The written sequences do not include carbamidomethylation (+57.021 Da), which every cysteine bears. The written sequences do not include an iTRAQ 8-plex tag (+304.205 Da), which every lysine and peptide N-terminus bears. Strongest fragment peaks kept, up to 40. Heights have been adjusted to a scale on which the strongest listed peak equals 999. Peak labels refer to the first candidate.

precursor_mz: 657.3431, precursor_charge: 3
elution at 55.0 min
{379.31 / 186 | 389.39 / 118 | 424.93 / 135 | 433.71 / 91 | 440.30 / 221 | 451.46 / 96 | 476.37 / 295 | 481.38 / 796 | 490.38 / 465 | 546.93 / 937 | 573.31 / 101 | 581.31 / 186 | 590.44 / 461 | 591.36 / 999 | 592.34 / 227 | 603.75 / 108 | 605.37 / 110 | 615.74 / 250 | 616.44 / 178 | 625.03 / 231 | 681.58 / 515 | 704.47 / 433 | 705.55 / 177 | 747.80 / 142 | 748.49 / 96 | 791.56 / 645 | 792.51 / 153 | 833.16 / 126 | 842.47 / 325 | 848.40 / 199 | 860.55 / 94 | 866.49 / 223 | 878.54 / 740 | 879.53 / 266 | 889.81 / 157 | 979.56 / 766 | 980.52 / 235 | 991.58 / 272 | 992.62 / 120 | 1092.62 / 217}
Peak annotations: 389.39 (y3), 476.37 (y4), 490.38 (b6^2), 546.93 (b7^2), 590.44 (b8^2), 591.36 (y5), 592.34 (y5 isotope), 603.75 (y11^2), 605.37 (b3), 625.03 (b9-18^2), 681.58 (b10-18^2), 704.47 (y6), 705.55 (y6 isotope), 747.80 (y13^2 or b11^2), 791.56 (b12^2 or y7), 833.16 (b13-18^2), 848.40 (b5-18), 860.55 (y8-18), 866.49 (b5), 878.54 (y8), 879.53 (y8 isotope), 979.56 (b6), 980.52 (b6 isotope), 991.58 (y9), 992.62 (y9 isotope), 1092.62 (b7)
Call: DGQCTLISSLDSTLR [very strong, 99%]
Calculated mass: 1969.0093 Da | Precursor error: -0.9 ppm | Intensity explained: 75% | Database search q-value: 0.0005

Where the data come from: Species of origin: Rattus rattus. Recorded for this sample: material: INS-1E insulinoma cells; strain: INS-1E. Proteins were proteolysed with trypsin. The instrument in this experiment was LTQ Orbitrap Velos; ions were fragmented by CID. Fragment masses are of low resolution, good to about 0.5 m/z.